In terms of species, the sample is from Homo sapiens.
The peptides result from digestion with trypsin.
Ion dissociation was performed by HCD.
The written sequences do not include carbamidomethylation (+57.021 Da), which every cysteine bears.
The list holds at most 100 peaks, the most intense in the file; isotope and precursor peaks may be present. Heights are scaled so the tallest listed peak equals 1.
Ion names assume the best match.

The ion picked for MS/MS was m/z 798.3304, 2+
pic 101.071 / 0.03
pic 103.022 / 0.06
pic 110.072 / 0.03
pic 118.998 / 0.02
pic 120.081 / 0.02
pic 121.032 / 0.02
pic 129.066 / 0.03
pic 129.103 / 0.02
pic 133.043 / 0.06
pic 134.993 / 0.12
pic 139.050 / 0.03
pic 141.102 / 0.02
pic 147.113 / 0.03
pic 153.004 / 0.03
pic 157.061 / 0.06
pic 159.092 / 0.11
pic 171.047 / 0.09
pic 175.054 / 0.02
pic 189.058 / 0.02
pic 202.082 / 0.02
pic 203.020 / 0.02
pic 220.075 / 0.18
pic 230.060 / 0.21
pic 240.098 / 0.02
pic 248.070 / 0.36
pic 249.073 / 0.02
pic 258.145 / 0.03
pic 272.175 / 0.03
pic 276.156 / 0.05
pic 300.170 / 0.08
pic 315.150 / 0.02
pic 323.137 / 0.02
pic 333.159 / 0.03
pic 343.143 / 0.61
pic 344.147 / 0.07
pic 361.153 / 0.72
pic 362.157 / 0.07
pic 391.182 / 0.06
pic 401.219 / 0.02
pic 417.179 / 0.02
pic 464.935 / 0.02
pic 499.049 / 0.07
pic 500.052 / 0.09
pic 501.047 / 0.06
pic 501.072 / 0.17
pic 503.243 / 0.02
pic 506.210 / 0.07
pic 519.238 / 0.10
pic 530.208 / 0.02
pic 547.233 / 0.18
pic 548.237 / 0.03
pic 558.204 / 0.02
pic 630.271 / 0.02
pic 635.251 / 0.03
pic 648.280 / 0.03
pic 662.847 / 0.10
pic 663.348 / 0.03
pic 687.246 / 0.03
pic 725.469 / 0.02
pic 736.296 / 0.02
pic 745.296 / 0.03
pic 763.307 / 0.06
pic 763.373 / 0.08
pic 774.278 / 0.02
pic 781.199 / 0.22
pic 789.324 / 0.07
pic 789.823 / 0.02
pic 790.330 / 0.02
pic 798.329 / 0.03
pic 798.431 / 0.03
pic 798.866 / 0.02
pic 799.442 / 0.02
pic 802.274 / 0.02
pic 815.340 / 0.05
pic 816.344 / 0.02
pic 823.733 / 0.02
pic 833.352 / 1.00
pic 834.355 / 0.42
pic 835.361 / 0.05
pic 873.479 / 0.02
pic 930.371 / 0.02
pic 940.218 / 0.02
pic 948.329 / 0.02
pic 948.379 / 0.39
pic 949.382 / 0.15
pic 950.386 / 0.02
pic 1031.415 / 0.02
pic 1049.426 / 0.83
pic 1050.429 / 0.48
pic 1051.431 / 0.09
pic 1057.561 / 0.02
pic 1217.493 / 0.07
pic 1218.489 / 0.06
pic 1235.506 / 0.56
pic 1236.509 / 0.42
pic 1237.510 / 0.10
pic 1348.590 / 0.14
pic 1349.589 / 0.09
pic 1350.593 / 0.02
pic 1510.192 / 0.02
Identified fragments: 147.113: y(1) | 276.156: y(2) | 391.182: y(3) | 506.210: y(4) | 635.251: y(5) | 736.296: y(6) | 833.352: y(7) | 417.179: y(7)²⁺ | 948.379: y(8) | 1049.426: y(9) | 1235.506: y(10) | 1348.590: y(11) | 248.070: b(2) | 361.153: b(3) | 547.233: b(4) | 648.280: b(5) | 763.307: b(6) | 129.103: y(1)-H2O | 258.145: y(2)-H2O | 815.340: y(7)-H2O | 930.371: y(8)-H2O | 1031.415: y(9)-H2O | 1217.493: y(10)-H2O | 230.060: b(2)-H2O | 343.143: b(3)-H2O | 630.271: b(5)-H2O | 745.296: b(6)-H2O | 133.043: a(1) | 220.075: a(2) | 333.159: a(3) | 519.238: a(4) | 789.324: prec-H2O²⁺ | 798.329: prec²⁺ | 272.175: LW-CO internal | 300.170: LW internal | 401.219: LWT internal | 558.204: PTEDD internal | 687.246: PTEDDE internal | 159.092: immonium W | 249.073: b(2) iso1 | 344.147: b(3)-H2O iso1 | 362.157: b(3) iso1 | 548.237: b(4) iso1 | 789.823: prec-H2O²⁺ iso1 | 790.330: prec-H2O²⁺ iso2 | 816.344: y(7)-H2O iso1 | 834.355: y(7) iso1 | 835.361: y(7) iso2 | 949.382: y(8) iso1 | 950.386: y(8) iso2 | 1050.429: y(9) iso1 | 1051.431: y(9) iso2 | 1218.489: y(10)-H2O iso1 | 1236.509: y(10) iso1 | 1237.510: y(10) iso2 | 1349.589: y(11) iso1 | 1350.593: y(11) iso2
Match: CSLWTDPTEDDEK
Confidence: 99%
Lower-ranked matches: none found
Modifications: only the fixed ones; Error: +0.3 ppm; Bond coverage: 11 of 12; Neutral mass: 1594.646 Da